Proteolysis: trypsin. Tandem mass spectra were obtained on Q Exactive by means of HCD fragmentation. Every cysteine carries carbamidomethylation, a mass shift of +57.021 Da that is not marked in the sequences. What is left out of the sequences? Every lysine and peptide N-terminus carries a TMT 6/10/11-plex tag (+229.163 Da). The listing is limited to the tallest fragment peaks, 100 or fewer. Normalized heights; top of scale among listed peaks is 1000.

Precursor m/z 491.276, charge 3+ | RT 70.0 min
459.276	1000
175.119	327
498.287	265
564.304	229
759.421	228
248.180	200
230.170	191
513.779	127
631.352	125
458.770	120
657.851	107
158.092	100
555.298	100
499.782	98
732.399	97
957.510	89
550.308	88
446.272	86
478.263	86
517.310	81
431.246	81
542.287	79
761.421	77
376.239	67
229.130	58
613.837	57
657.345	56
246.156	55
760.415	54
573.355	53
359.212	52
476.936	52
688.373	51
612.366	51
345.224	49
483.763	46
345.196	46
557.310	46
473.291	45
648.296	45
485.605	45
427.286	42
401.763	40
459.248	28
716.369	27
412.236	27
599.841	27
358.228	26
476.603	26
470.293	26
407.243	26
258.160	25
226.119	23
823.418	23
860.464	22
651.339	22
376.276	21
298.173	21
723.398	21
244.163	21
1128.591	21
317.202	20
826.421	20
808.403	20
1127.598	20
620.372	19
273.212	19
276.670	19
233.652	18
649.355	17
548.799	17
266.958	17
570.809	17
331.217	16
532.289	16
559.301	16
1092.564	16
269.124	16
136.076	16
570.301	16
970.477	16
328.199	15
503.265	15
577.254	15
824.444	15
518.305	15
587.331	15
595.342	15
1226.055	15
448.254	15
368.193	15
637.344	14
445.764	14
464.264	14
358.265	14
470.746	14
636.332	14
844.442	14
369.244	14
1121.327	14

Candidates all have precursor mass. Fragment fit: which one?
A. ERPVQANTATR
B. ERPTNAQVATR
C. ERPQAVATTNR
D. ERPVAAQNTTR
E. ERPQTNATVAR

Candidate E. Number of matched b and y ions: 9 for A, 11 for B, 9 for C, 8 for D and 19 for E.

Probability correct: 99%
Peak assignments: y1-NH3+ at 158.09; y1+ at 175.12; y2-NH3+ at 229.13; cleaved tag at 230.17; y2+ at 246.16; b2++ at 258.16; b3-NH3++ at 298.17; y3-NH3+ at 328.20; a1+ at 331.22; y3+ at 345.22; b1+ at 359.21; b5-H2O++ at 412.24; y4+ at 446.27; y9-NH3++ at 470.75; b6++ at 478.26; precursor-NH3+++ at 485.61; b2-NH3+ at 498.29; b7++ at 513.78; y5+ at 517.31; y10-NH3++ at 548.80; b8-H2O++ at 555.30; y10++ at 557.31; b8++ at 564.30; b3-NH3+ at 595.34; b3+ at 612.37; b9++ at 613.84; y6+ at 631.35; b10++ at 649.36; b4-NH3+ at 723.40; y7+ at 732.40; b5-NH3+ at 824.44; y8+ at 860.46; y9+ at 957.51; b8+ at 1127.60